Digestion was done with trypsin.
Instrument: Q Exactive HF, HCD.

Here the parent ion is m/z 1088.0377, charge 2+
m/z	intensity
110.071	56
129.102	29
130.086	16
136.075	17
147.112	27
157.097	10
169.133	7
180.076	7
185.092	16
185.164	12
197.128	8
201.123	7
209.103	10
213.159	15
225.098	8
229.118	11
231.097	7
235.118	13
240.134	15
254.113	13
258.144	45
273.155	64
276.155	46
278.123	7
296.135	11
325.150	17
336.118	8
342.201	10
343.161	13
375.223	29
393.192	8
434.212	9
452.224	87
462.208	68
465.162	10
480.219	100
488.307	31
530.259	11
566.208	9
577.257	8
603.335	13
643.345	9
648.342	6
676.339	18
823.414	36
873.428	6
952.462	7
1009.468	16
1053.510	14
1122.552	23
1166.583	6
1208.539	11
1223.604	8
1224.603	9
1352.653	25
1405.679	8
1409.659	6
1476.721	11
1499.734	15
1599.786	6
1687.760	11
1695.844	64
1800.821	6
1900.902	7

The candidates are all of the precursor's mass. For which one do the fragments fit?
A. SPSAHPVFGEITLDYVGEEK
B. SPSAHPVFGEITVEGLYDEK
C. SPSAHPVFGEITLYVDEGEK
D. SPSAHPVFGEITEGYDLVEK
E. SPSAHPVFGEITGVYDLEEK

Answer: D, SPSAHPVFGEITEGYDLVEK. b and y ion matches: 16 for A, 16 for B, 17 for C, 22 for D and 16 for E.

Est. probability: 99%
Matched peaks:
  110.071 imm H
  129.102 y1-H2O
  130.086 y1-NH3
  136.075 imm Y
  147.112 y1
  157.097 a2
  169.133 PV-CO internal
  185.092 b2
  185.164 LV-CO internal
  197.128 PV internal
  201.123 DL-CO internal
  209.103 AH internal
  213.159 LV internal
  229.118 DL internal
  231.097 TE internal
  235.118 HP internal
  254.113 b3-H2O
  258.144 y2-H2O
  276.155 y2
  278.123 SAH-H2O internal
  296.135 SAH internal
  325.150 b4-H2O
  336.118 GYD internal
  342.201 LVE internal
  343.161 b4
  375.223 y3
  452.224 a5
  462.208 b5-H2O
  465.162 EGYD internal
  480.219 b5
  488.307 y4
  530.259 PVFGE internal
  603.335 y5
  643.345 PVFGEI internal
  648.342 a7
  676.339 b7
  823.414 b8
  952.462 y8
  1009.468 b10
  1053.510 y9
  1122.552 b11
  1166.583 y10
  1223.604 b12
  1224.603 b12 iso1
  1352.653 b13
  1409.659 b14
  1499.734 y13
  1687.760 b16
  1695.844 y15
  1800.821 b17